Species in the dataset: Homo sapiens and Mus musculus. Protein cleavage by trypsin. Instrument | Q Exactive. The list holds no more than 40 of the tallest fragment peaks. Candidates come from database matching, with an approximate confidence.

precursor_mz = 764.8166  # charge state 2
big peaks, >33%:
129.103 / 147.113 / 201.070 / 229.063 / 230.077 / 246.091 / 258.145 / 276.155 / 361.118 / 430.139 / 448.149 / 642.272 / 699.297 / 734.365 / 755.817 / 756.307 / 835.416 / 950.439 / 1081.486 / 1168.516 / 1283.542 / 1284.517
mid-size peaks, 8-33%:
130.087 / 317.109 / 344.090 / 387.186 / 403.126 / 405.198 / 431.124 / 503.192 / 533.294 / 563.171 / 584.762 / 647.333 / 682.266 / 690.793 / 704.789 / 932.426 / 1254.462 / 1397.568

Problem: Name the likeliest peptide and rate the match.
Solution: MNDSMDTSNKEEK (confidence 99%)

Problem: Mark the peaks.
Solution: 129.103 (y1-H2O) | 130.087 (y1-NH3) | 147.113 (y1) | 229.063 (b2-NH3) | 230.077 (internal ND) | 246.091 (b2) | 258.145 (y2-H2O) | 276.155 (y2) | 317.109 (internal NDS) | 344.090 (b3-NH3) | 361.118 (b3) | 387.186 (y3-H2O) | 405.198 (y3) | 430.139 (b4-H2O) | 431.124 (b4-NH3) | 448.149 (b4) | 533.294 (y4) | 584.762 (y10^2) | 642.272 (y11^2) | 647.333 (y5) | 699.297 (y12^2) | 734.365 (y6) | 755.817 (precursor-H2O^2) | 756.307 (precursor-NH3^2) | 835.416 (y7) | 932.426 (y8-H2O) | 950.439 (y8) | 1081.486 (y9) | 1168.516 (y10) | 1283.542 (y11)

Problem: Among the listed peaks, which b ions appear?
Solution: b2, b3 and b4.

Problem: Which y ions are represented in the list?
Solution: y1, y2, y3, y4, y5, y6, y7, y8, y9, y10, y11 and y12.

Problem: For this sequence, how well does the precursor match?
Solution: The calculated value is m/z 764.8163, and the resulting error is +0.3 ppm.